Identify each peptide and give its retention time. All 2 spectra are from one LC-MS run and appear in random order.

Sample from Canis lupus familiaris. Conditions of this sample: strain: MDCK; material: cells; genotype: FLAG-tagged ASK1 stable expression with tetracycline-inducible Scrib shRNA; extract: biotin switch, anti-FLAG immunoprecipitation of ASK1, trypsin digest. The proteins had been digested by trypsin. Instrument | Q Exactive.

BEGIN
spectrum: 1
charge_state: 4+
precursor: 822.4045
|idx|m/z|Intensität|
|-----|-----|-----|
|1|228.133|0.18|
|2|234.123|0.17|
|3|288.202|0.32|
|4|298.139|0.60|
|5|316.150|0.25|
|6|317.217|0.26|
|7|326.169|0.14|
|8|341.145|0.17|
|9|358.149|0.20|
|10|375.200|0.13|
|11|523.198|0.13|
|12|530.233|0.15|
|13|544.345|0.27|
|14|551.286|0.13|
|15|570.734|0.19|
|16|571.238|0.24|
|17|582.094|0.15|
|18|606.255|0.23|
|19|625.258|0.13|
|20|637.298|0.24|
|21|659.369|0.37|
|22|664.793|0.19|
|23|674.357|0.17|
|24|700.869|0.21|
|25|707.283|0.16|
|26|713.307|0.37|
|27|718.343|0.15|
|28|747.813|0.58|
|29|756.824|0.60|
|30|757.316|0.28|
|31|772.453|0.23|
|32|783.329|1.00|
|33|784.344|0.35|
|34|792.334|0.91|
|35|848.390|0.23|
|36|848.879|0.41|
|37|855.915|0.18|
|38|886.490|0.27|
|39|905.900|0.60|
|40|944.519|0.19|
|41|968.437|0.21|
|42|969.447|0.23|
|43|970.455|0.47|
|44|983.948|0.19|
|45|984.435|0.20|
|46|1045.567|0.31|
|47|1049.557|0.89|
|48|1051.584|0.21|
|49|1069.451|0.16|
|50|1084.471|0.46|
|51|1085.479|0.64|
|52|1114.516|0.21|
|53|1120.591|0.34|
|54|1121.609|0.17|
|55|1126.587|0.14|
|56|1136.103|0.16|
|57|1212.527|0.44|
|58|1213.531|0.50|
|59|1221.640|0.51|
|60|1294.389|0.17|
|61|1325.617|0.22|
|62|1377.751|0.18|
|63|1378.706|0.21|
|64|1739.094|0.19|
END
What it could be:
  YGHTAGEATHDAVDSAINVGVTAYNIDNIGIK | 0.99
What each peak is: int IN 228.133, y3 317.217, b3 358.149, b5 530.233, y5 544.345, b11²⁺ 570.734, b11²⁺ iso1 571.238, b12²⁺ 606.255, b19³⁺ 637.298, y6 659.369, b14²⁺ 713.307, b15-H2O²⁺ 747.813, b15²⁺ 756.824, y7 772.453, b16-H2O²⁺ 783.329, b16²⁺ 792.334, b17²⁺ 848.879, y8 886.490, b18²⁺ 905.900, b20²⁺ 983.948, y9 1049.557, y10 1120.591, y11 1221.640
Elution time: 62.9 minutes

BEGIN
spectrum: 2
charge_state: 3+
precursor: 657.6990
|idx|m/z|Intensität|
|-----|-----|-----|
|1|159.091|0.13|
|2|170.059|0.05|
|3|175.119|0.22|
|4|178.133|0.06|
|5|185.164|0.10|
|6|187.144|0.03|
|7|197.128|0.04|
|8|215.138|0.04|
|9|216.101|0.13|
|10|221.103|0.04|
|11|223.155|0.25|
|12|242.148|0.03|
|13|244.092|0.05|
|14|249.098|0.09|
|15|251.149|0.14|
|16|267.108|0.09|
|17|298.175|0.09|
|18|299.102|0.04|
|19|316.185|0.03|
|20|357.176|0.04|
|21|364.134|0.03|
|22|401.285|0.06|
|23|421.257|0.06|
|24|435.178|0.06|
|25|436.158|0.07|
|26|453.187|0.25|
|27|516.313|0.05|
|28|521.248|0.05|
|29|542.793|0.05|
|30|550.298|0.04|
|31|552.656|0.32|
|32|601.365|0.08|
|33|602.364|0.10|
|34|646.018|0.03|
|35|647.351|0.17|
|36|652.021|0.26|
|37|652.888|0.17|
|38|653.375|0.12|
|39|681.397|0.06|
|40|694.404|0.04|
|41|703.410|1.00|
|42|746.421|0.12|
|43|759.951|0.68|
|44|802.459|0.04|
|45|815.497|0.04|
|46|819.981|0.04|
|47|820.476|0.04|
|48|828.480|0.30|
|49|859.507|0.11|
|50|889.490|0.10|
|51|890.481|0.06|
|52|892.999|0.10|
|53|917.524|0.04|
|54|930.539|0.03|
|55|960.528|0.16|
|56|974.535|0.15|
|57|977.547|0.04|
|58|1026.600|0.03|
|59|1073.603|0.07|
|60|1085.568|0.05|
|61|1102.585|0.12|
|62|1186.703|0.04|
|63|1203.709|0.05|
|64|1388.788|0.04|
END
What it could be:
  WEHITTLIASLREFVR | 0.99
What each peak is: Imm-W 159.091, y1 175.119, int IT-CO 187.144, int IT-H2O 197.128, int IT 215.138, int HI-CO 223.155, int EH-H2O 249.098, int HI 251.149, int EH 267.108, int ITT-H2O 298.175, int ITT 316.185, y3 421.257, b3-H2O 435.178, b3 453.187, y4 550.298, y14³⁺ 552.656, y10²⁺ 602.364, precursor-NH3³⁺ 652.021, y11²⁺ 652.888, y12-H2O²⁺ 694.404, y12²⁺ 703.410, y13²⁺ 759.951, y6-NH3 802.459, y14-NH3²⁺ 819.981, y14-NH3²⁺ iso1 820.476, y14²⁺ 828.480, y7-NH3 889.490, b15-NH3²⁺ 890.481, y15²⁺ 892.999, y8-NH3 960.528, y8 977.547, y9-NH3 1073.603, y10-NH3 1186.703, y10 1203.709, y12-NH3 1388.788
Elution time: 78.2 minutes